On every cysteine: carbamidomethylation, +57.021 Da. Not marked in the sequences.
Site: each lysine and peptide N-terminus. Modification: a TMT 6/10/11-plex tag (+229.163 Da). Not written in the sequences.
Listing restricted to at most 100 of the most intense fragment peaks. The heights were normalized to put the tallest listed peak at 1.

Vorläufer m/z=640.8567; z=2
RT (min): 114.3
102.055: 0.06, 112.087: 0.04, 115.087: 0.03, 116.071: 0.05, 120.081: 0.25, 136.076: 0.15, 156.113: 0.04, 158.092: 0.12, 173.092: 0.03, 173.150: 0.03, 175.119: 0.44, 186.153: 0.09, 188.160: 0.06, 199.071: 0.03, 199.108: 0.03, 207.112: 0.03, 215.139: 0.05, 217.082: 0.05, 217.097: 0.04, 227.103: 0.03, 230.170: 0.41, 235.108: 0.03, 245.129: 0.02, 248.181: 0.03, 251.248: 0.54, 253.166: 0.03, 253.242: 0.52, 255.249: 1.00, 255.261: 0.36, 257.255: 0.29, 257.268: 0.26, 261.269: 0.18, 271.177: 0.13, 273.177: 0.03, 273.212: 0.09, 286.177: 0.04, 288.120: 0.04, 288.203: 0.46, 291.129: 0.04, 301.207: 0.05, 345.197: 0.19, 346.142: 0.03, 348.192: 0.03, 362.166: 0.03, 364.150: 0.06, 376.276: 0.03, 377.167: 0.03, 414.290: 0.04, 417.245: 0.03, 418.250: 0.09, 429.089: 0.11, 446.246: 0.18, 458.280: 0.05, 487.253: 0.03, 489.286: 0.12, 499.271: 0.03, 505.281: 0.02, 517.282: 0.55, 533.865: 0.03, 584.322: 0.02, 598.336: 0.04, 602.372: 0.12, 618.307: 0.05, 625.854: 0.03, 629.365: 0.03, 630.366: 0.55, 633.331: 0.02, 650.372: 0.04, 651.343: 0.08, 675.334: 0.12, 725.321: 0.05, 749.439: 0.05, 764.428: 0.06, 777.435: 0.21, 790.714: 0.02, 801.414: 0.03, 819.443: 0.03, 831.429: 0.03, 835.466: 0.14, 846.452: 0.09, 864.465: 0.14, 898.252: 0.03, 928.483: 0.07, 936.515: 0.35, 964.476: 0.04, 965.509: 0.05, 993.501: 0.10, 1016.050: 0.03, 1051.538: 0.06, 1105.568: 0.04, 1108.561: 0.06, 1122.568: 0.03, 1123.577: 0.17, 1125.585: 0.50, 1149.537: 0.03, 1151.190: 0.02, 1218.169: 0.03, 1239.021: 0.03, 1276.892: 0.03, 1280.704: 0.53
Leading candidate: DTAIFSEIR
Confidence: 99%
Monoisotopic mass: 1279.6975 Da
Protein: Proteasome activator complex subunit 2 (A0A3Q2FGZ1)
Protein positions: 201-209
Order taken from the database: none
Interpreted peaks:
175.12	y1+
288.20	y2+
417.25	y3+
651.34	y5+
764.43	y6+
835.47	y7+
936.52	y8+
345.20	b1+
446.25	b2+
517.28	b3+
630.37	b4+
777.44	b5+
864.47	b6+
993.50	b7+
158.09	y1-NH3+
271.18	y2-NH3+
487.25	y4-NH3+
633.33	y5-H2O+
499.27	b3-H2O+
846.45	b6-H2O+
418.25	a2+
489.29	a3+
602.37	a4+
749.44	a5+
965.51	a7+
1280.70	p+
286.18	int. TAI
346.14	int. FSE-H2O
348.19	int. IFS
364.15	int. FSE
102.06	Imm-E
112.09	Imm-R-NH3
120.08	Imm-F
230.17	cleaved tag

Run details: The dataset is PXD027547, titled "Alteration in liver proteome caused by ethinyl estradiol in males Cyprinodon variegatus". Sample from Cyprinodon variegatus. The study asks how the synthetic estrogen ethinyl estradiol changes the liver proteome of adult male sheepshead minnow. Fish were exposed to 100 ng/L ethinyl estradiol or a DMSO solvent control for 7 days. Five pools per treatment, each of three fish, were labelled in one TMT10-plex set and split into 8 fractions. Experimental condition: run type: fraction series; material: liver; sex: male; TMT mix: 5 ethinyl estradiol 100 ng/L pools and 5 solvent control (DMSO) pools; time: 7 days exposure. The protease here was trypsin. The instrument in this experiment was LTQ Orbitrap Elite.